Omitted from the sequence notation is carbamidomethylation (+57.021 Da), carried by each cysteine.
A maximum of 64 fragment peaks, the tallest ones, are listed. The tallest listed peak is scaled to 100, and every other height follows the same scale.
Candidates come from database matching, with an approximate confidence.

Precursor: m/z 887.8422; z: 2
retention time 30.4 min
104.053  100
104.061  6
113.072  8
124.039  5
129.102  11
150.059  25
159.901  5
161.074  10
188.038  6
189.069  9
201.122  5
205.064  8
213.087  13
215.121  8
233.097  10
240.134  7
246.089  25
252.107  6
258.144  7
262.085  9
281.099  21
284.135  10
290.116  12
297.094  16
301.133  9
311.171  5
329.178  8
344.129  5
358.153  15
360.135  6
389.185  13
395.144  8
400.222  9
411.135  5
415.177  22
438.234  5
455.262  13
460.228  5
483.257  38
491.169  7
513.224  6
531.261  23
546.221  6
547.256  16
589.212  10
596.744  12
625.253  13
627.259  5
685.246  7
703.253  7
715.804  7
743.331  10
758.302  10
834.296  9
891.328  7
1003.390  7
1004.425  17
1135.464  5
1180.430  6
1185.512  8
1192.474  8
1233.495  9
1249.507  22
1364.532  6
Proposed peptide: KEAAMPDM[+15.9949]GGMGGMGGMM
Confidence in the match: 0.85
Also possible: KEAAM[+15.9949]PDMGGMGGMGGMM (0.10)
Modified residues: oxidation on M8
Monoisotopic mass: 1773.6687 Da
Mass error: +0.7 ppm
Intensity explained: 53%
Backbone bonds with an ion: 12 of 17
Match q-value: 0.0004
Taxon: Vibrio anguillarum
Measured neutral mass: 1773.670 Da
Interpreted peaks (first sequence): Imm-M = 104.053; y1 = 150.059; internal GM-CO = 161.074; internal GM = 189.069; internal M[+15.9949]G = 205.064; internal PD = 213.087; b2-H2O = 240.134; internal GGM = 246.089; b2 = 258.144; internal M[+15.9949]GG = 262.085; y2 = 281.099; b3-H2O = 311.171; b3 = 329.178; internal MPD = 344.129; y4 = 395.144; b4 = 400.222; b5 = 531.261; b12 2+ = 596.744; b13 2+ = 625.253; b7 = 743.331; b10 = 1004.425; b11 = 1135.464; y13-CH4SO = 1180.430; b13-CH4SO = 1185.512; b12 = 1192.474; b13 = 1249.507

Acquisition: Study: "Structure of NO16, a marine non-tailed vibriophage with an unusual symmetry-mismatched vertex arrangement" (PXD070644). Species listed for the study: Vibrio anguillarum and Elsinorevirus NO16. Conditions of this sample: material: SDS-PAGE gel band (60 kDa) of purified phage preparation; extract: in-gel trypsin digestion. For digestion, trypsin was used. These are HCD spectra acquired on Orbitrap Exploris 240.